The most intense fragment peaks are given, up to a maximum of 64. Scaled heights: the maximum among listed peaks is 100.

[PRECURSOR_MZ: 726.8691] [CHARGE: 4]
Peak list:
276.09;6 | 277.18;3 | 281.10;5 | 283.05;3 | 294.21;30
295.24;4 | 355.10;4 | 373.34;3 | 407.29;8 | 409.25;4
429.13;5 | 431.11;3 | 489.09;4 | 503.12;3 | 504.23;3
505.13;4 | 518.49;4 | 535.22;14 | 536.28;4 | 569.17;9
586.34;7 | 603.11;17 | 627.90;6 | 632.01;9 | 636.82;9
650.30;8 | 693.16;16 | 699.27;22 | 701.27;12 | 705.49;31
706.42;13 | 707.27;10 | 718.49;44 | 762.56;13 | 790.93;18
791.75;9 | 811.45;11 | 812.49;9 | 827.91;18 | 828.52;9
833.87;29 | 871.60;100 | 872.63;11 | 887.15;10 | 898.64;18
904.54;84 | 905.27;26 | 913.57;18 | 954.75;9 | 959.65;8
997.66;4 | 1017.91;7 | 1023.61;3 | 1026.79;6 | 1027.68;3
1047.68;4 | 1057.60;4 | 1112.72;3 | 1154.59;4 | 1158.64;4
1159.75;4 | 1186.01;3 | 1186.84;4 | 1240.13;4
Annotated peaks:
705.49 y6
1057.60 y9
1158.64 y10
693.16 y12(2+)
954.75 y16(2+)
1047.68 y17(2+)
790.93 y19(3+)
871.60 y21(3+)
904.54 y22(3+)
294.21 b3
407.29 b4
535.22 b5
811.45 b7
997.66 b8
276.09 b3-18
636.82 y16(3+) or y11(2+)
536.28 b5+i
706.42 y6+i
Likeliest peptide: GHVLQFEWH[Carbamidomethyl]QNSLLTNTHPNFLSK (confidence 55%)
Observed mass: 2903.447 Da

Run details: Organism of origin: Saccharomyces cerevisiae. Digestion of the proteins employed trypsin. Acquisition was done on Orbitrap Fusion. Fragment m/z values are accurate only to about 0.5.